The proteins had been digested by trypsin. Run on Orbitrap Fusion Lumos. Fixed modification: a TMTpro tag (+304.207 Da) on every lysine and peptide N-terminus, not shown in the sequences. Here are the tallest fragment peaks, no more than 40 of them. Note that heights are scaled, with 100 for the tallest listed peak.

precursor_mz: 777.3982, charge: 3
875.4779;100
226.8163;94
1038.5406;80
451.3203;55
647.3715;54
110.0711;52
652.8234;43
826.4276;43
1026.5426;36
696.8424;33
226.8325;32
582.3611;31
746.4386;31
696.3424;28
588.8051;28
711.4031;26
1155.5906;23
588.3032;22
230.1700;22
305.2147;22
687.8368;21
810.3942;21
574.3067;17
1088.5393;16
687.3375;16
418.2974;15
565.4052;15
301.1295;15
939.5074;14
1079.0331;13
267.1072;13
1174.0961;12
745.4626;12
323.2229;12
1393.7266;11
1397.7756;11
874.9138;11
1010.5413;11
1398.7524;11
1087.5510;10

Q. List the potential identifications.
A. LNDVEYHESIDEMK - 99%

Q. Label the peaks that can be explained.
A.
875.4779: b5+
1038.5406: b6+
451.3203: y1+
647.3715: b3+
110.0711: immonium H
652.8234: b8++
826.4276: y4+
1026.5426: y6+
696.8424: b9++ iso1
582.3611: y2+
746.4386: b4+
696.3424: b9++
588.8051: b7++ iso1
711.4031: y3+
1155.5906: y7+
588.3032: b7++
305.2147: whole tag
687.8368: b9-NH3++
810.3942: b11++
687.3375: b9-H2O++
418.2974: b1+
301.1295: int(YH)
939.5074: y5+
267.1072: int(HE)
874.9138: b12++
1010.5413: a6+

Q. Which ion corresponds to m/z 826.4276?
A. That peak, m/z 826.4276, is y4+: the last 4 residues (DEMK), charge 1+.

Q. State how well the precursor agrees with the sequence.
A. Theoretical m/z 777.3992; mass error -1.3 ppm.